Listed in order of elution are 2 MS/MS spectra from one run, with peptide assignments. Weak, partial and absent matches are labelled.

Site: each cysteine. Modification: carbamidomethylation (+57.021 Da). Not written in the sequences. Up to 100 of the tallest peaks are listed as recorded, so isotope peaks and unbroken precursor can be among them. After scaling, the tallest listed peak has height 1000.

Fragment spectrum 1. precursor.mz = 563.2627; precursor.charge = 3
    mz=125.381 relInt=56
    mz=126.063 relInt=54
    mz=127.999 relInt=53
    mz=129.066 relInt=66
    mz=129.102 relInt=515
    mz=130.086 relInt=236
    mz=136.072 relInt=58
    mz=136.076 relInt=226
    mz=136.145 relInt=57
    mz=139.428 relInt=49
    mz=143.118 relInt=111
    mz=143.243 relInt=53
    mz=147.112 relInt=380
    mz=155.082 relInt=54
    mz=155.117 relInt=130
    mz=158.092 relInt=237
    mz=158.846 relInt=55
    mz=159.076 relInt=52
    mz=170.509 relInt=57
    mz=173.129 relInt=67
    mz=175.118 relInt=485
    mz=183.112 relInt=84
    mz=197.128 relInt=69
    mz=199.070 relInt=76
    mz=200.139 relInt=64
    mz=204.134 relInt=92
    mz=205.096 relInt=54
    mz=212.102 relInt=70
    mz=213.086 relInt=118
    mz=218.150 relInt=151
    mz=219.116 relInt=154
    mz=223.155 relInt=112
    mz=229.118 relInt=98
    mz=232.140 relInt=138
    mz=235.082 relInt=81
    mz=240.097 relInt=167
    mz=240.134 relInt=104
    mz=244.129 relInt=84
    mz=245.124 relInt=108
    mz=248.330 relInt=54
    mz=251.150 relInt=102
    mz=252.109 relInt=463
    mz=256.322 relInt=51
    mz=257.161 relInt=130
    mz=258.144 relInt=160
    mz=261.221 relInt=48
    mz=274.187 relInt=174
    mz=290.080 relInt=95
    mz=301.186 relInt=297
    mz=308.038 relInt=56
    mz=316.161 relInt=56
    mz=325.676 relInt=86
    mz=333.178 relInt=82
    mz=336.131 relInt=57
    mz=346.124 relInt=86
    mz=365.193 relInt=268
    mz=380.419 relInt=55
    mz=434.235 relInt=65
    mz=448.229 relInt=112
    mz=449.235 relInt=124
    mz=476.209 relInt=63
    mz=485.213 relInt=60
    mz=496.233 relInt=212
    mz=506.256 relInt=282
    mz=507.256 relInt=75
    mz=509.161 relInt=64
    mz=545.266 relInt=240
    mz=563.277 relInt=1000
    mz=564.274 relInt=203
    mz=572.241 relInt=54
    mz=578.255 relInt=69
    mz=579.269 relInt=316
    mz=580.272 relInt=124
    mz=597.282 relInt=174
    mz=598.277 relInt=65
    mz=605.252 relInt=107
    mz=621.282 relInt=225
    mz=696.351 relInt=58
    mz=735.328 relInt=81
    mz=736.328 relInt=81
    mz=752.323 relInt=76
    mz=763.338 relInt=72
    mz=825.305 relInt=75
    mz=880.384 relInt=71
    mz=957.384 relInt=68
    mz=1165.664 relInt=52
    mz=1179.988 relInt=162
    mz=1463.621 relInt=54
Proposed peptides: no peptide assigned

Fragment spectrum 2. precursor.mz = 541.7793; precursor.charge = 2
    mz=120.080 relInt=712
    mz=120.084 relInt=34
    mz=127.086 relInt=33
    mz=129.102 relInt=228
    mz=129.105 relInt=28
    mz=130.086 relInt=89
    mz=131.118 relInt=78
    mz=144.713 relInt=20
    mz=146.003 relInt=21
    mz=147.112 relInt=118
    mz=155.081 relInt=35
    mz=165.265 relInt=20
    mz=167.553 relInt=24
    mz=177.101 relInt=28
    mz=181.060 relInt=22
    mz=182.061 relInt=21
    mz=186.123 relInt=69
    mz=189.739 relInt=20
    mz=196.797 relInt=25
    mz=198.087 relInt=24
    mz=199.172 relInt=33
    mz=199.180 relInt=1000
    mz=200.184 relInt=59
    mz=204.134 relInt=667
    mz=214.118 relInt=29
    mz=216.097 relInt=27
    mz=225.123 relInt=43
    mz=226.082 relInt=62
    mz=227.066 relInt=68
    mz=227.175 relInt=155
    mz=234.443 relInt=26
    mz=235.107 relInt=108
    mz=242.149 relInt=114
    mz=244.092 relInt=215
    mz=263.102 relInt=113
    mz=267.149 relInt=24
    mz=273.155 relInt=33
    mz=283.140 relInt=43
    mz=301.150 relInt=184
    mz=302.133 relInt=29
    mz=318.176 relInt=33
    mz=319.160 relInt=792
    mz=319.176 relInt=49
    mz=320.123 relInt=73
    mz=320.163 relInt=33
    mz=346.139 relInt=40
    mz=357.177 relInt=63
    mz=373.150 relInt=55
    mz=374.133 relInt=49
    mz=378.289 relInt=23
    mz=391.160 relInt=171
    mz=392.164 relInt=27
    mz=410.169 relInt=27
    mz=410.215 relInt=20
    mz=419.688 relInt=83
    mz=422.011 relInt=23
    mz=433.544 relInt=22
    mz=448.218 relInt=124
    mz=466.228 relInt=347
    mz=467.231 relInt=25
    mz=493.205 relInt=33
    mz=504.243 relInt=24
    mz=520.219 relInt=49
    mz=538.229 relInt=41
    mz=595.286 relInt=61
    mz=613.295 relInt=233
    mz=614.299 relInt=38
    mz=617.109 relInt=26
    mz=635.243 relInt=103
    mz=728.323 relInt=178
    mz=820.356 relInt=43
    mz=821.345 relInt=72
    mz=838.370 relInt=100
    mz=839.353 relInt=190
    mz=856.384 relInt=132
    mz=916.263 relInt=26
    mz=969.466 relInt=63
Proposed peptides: no confident match

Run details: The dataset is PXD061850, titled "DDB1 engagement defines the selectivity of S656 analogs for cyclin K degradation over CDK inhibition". Sample organism: Homo sapiens. Conditions of this sample: strain: OCI-AML5; material: cells. For digestion, trypsin was used. Fragmentation was carried out by HCD, with Q Exactive HF as the instrument.